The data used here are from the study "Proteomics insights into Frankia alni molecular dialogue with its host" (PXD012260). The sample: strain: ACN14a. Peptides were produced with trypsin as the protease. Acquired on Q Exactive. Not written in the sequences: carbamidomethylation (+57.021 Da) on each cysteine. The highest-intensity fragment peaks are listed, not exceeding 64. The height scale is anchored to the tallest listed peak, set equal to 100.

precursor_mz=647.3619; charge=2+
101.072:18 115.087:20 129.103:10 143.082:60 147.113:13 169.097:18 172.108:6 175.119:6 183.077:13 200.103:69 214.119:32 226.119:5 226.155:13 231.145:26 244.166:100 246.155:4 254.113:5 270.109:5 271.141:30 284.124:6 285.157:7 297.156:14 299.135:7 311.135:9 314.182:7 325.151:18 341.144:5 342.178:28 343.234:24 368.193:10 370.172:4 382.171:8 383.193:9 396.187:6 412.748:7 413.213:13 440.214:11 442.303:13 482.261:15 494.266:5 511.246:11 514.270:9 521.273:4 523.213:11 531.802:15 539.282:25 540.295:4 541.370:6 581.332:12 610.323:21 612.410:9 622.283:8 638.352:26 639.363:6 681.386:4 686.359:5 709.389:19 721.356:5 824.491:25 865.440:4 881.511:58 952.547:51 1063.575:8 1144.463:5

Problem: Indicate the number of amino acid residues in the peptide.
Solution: It has 14 residues.

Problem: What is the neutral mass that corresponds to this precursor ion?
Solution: Computed: 1292.709 Da. Method: (m/z − 1.00728) × 2.

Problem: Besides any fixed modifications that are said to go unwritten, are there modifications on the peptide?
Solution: No modification to report.

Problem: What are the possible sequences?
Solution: AAAQAGPDAVVVPK
P(correct): 0.99
Other contenders: none

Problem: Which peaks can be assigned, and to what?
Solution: y1 at 147.113, y2 at 244.166, y3 at 343.234, y4 at 442.303, y5 at 541.370, y6 at 612.410, y8 at 824.491, y8^2 at 412.748, y9 at 881.511, y10 at 952.547, b2 at 143.082, b3 at 214.119, b4 at 342.178, b5 at 413.213, y1-H2O at 129.103, y2-H2O at 226.155, y11-NH3 at 1063.575, y11-H2O^2 at 531.802, b4-NH3 at 325.151, b5-NH3 at 396.187, a2 at 115.087, a4 at 314.182, precursor-H2O^2 at 638.352, int(AQ-CO) at 172.108, int(AQ) at 200.103, int(AGP) at 226.119, int(GPD) at 270.109, int(AAQ) at 271.141, int(PDA) at 284.124, int(AGPD) at 341.144, int(PDAV) at 383.193, int(PDAVV) at 482.261, int(PDAVVV) at 581.332, imm. Q at 101.072

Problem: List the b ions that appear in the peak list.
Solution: b2, b3, b4 and b5.